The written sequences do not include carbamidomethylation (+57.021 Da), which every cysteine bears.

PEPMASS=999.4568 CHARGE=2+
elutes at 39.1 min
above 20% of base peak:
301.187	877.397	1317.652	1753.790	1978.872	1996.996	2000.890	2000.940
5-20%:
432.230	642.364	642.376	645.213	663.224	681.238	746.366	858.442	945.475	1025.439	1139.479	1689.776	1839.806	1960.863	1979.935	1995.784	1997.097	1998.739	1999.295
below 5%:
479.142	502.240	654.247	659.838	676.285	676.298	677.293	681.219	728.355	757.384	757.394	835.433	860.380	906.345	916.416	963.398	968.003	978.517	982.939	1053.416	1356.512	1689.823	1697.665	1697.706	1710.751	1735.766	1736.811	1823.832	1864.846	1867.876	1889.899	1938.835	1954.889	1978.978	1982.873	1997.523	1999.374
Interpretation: MLPGM(+15.99)TVINPCDYNQTK, very likely
Modifications: oxidation on M5
Error: -3.3 ppm
Intensity explained: 30%
Bonds covered: 4 of 16
Measured neutral mass: 1996.899 Da
Order not fixed by the main ion series: M1-L2, P3-V7, P10-K17
Fragment matches: 728.355 = b_7-H2O; 746.366 = b_7; 877.397 = y_15 2+; 1025.439 = y_8; 1139.479 = y_9; 1735.766 = y_15-H2O; 1753.790 = y_15

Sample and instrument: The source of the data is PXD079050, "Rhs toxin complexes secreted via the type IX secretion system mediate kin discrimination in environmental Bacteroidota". Sample species: Chryseobacterium nematophagum. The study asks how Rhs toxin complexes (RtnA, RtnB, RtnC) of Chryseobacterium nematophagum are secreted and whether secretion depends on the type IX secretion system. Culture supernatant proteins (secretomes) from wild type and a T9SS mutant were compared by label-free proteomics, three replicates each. Sample conditions: material: culture supernatant (secreted proteins); time: overnight culture; extract: TCA precipitation. Enzyme used for proteolysis: trypsin. MS used: timsTOF HT.